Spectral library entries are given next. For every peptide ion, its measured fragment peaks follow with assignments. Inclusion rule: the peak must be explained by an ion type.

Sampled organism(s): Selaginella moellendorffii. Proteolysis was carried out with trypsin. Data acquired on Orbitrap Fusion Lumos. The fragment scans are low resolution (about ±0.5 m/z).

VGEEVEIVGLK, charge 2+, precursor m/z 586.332
286.2 [104] = b3
317.3 [292] = y3
379.5 [63] = y7++
387.3 [41] = a4
397.3 [69] = b4-H2O
415.3 [321] = b4
416.4 [348] = y4
417.5 [59] = y4 isotope
496.4 [69] = b5-H2O
499.4 [89] = y9-H2O++
508.5 [272] = y9++
514.4 [377] = b5
515.4 [77] = b5 isotope
529.5 [272] = y5
530.6 [67] = y5 isotope
537.0 [75] = y10++
577.6 [437] = p-H2O++
643.5 [114] = b6
658.6 [1000] = y6
659.6 [320] = y6 isotope
738.5 [59] = b7-H2O
756.6 [216] = b7
757.7 [872] = y7
758.7 [301] = y7 isotope
837.6 [39] = b8-H2O
855.6 [339] = b8
856.6 [112] = b8 isotope
886.8 [762] = y8
887.7 [218] = y8 isotope
912.7 [79] = b9
1015.8 [248] = y9
1016.9 [104] = y9 isotope
1025.7 [218] = b10
1026.7 [100] = b10 isotope
1072.8 [553] = y10
1073.8 [257] = y10 isotope
Confidence: very high

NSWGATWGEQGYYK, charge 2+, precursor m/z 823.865
530.5 [138] = y4
600.4 [135] = b6-NH3
658.7 [240] = y5
723.7 [1000] = y12++
785.5 [212] = b7-H2O
786.5 [237] = b7-NH3
787.6 [195] = y6
803.5 [169] = b7
814.5 [403] = p-H2O++
844.6 [740] = y7
845.7 [239] = y7 isotope
1030.7 [688] = y8
1031.7 [210] = y8 isotope
1131.7 [695] = y9
1132.8 [229] = y9 isotope
1202.8 [190] = y10
1259.9 [735] = y11
1260.8 [231] = y11 isotope
1337.8 [147] = b12
Confidence: very high

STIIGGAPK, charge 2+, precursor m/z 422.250
189.2 [52] = b2
244.3 [35] = y2
284.2 [109] = b3-H2O
302.3 [74] = b3
328.5 [92] = y7++
372.4 [29] = y4
397.4 [29] = b4-H2O
413.5 [1000] = p-H2O++
429.4 [149] = y5
430.4 [44] = y5 isotope
444.4 [23] = a5
472.4 [214] = b5
473.4 [56] = b5 isotope
542.5 [240] = y6
543.4 [89] = y6 isotope
582.6 [201] = b7-H2O
583.4 [46] = b7-H2O isotope
600.5 [45] = b7
655.6 [331] = y7
656.6 [128] = y7 isotope
679.6 [21] = b8-H2O
Confidence: very high